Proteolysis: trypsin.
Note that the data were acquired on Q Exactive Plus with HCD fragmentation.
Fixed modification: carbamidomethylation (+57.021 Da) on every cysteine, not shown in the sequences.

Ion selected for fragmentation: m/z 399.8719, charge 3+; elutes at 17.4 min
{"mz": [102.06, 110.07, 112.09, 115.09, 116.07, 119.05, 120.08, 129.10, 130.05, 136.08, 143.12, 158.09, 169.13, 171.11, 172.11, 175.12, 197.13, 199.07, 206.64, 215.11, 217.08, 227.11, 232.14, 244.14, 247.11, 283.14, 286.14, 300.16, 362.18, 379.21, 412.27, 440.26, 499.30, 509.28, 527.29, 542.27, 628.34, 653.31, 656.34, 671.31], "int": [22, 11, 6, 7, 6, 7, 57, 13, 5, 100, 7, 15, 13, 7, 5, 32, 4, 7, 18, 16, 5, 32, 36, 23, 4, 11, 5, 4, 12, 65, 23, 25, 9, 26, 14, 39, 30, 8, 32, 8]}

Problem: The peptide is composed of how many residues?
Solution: The peptide has 10 residues.

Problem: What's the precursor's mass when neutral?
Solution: Multiplying (m/z − 1.00728) by 3 gives a neutral mass of 1196.594 Da.

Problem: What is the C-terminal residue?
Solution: Arginine (R)

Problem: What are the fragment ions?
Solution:
y1: 175.12
y2: 232.14
y3: 379.21
y4: 542.27
y5: 671.31
b2: 244.14
b4: 440.26
b5: 527.29
b6: 656.34
y1-NH3: 158.09
y2-NH3: 215.11
y3-NH3: 362.18
y5-H2O: 653.31
b2-NH3: 227.11
b5-H2O: 509.28
a4: 412.27
a5: 499.30
a6: 628.34
PV-CO internal: 169.13
PV internal: 197.13
SE-H2O internal: 199.07
SE internal: 217.08
imm(E): 102.06
imm(R-NH3): 112.09
imm(F): 120.08
imm(Y): 136.08

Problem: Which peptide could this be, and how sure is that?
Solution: SRPVSEYFGR (confidence 0.99)

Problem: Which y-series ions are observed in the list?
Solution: y1, y2, y3, y4 and y5.

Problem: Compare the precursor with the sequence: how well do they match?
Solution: Theory gives m/z 399.8719; the error is then 0.0 ppm.